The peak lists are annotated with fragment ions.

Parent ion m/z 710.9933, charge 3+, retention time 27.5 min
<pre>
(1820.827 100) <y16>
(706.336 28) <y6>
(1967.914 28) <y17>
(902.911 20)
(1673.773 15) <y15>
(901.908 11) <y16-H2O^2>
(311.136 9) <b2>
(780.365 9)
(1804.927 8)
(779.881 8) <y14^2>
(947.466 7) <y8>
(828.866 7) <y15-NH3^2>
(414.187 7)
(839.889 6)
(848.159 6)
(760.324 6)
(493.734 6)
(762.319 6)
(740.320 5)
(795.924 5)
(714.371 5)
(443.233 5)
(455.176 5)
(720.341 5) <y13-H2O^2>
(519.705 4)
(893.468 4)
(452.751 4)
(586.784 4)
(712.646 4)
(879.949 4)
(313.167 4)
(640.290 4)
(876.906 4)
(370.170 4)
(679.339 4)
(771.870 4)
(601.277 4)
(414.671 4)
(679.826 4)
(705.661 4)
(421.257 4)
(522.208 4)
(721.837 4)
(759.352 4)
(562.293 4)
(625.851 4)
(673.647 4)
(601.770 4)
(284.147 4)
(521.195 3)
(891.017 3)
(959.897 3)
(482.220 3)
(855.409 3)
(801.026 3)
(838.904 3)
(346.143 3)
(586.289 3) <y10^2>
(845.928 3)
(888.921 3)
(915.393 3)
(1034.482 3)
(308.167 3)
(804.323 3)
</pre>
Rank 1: YFFDTTQGHSQINGC[+57.0215]TVR
Confidence: 0.80
Measured neutral mass: 2129.958 Da

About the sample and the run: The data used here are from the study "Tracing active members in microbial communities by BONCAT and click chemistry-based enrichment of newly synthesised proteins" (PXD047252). Species in the dataset: Saccharomyces cerevisiae and Escherichia coli str. K-12 substr. W3110. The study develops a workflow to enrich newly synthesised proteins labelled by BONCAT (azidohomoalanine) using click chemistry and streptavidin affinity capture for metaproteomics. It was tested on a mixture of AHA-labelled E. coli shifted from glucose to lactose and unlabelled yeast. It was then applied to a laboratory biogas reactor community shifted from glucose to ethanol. Experimental condition: extract: newly synthesised protein eluate (amino acid-blocked streptavidin beads). The peptides come from proteins digested with trypsin. Data acquired on Bruker Daltonics timsTOF series.